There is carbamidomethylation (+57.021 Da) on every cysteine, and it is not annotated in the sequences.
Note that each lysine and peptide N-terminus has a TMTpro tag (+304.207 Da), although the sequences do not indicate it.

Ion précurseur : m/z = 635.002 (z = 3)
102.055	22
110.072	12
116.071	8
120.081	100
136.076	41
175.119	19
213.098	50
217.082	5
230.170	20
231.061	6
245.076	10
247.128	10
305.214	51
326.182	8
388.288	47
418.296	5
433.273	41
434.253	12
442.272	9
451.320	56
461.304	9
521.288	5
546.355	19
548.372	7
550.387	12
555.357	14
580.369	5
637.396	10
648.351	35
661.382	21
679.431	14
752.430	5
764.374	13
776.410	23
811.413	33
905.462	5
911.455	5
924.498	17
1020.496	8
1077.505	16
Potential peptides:
1) QIDDEDGFKLD	very strong, 99%
Molecular formula: C71[13C]14H133N15[15N]4O29 | Monoisotopic mass: 1901.9868 Da | Intensity explained: 44% | Bonds covered: 9 of 10 | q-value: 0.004 | Order not shown by the fragments: L10-D11
Assigned peaks: 247.128 (y2+), 679.431 (y3+), 442.272 (y5++), 433.273 (b1+), 546.355 (b2+), 661.382 (b3+), 776.410 (b4+), 905.462 (b5+), 1020.496 (b6+), 1077.505 (b7+), 637.396 (internal-GFK), 752.430 (internal-DGFK), 102.055 (immonium E), 120.081 (immonium F), 305.214 (tag ion)

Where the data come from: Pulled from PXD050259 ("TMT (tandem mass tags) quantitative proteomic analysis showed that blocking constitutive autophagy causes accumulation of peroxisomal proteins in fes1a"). The sample originates from Arabidopsis thaliana. Proteolysis was carried out with trypsin. Spectra were recorded on Q Exactive HF using HCD fragmentation.